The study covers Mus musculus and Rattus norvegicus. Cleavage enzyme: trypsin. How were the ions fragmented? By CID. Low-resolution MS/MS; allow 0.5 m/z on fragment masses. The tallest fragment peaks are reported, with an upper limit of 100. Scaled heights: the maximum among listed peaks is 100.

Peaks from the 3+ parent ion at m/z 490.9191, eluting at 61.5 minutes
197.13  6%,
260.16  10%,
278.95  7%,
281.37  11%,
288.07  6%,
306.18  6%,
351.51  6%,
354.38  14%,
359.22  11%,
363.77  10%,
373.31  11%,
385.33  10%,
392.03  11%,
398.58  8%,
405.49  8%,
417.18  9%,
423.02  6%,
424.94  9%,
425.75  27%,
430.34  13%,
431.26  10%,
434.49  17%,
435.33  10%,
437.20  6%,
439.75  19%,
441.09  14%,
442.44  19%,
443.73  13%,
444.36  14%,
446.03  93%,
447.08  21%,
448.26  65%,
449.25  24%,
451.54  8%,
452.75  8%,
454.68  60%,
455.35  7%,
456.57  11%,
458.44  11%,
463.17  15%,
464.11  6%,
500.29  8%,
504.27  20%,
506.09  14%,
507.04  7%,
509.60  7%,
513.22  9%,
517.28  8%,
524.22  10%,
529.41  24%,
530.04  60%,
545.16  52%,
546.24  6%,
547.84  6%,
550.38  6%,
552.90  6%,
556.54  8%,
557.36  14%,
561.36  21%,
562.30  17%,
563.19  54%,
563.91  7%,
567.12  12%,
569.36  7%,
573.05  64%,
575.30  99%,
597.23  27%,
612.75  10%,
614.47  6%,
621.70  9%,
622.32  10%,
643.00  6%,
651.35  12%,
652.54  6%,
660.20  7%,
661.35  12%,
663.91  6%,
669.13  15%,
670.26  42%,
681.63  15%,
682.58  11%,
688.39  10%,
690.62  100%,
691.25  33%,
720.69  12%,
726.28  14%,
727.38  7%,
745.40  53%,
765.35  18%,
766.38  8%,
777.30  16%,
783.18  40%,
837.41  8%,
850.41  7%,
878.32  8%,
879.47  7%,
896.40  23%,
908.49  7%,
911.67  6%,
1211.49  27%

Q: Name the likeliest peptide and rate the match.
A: EGYNVYGIESVKI [99%]

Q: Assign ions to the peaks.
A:
mz,ion
260.16,y2
359.22,y3
575.30,y5
688.39,y6
745.40,y7
373.31,y7(2+)
908.49,y8
454.68,y8(2+)
561.36,y10(2+)
643.00,y11(2+)
563.19,b5
726.28,b6
363.77,b6(2+)
783.18,b7
392.03,b7(2+)
896.40,b8
513.22,b9(2+)
1211.49,b11
670.26,b12(2+)
545.16,b5-18
878.32,b8-18
439.75,b8-18(2+)
547.84,b10-18(2+)
597.23,b11-18(2+)
661.35,b12-18(2+)
504.27,y9(2+) or b9-18(2+)

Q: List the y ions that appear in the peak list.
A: y2, y3, y5, y6, y7, y8, y10 and y11.